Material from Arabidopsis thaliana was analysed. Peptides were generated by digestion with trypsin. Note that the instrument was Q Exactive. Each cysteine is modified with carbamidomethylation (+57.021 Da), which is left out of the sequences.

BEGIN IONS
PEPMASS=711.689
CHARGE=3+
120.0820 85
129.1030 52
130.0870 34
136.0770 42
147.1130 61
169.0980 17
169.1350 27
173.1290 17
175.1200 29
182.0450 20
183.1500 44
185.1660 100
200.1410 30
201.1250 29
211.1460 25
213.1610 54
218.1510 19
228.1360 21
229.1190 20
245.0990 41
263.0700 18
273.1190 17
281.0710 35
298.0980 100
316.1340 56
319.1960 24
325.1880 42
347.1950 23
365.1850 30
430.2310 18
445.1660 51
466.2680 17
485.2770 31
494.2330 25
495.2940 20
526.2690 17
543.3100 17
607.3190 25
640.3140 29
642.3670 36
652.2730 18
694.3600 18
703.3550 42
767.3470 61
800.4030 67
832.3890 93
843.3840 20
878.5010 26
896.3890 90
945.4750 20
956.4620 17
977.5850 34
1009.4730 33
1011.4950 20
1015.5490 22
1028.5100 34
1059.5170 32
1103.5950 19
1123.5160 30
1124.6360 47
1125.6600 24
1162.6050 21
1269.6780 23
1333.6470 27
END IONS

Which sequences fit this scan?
{"VLSANPM(ox)APLNIECLM(ox)AEK": "98%"}

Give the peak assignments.
y1 147.1130, y3 347.1950, y4 494.2330, y5 607.3190, y6 767.3470, y7 896.3890, y8 1009.4730, y9 1123.5160, y11 1333.6470, b2 213.1610, b5 485.2770, b8 800.4030, y1-H2O 129.1030, y1-NH3 130.0870, y4-CH4SO 430.2310, y7-CH4SO 832.3890, y8-CH4SO 945.4750, y9-CH4SO 1059.5170, a2 185.1660, int(SAN) 273.1190, int(PM(ox)A) 316.1340, int(PLN) 325.1880, int(PM(ox)APL) 526.2690, int(PM(ox)APLN) 640.3140

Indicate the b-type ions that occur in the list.
b2, b5 and b8.

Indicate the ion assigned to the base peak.
m/z 185.1660 is due to a2, that is, the first 2 residues (VL), charge 1+, minus CO.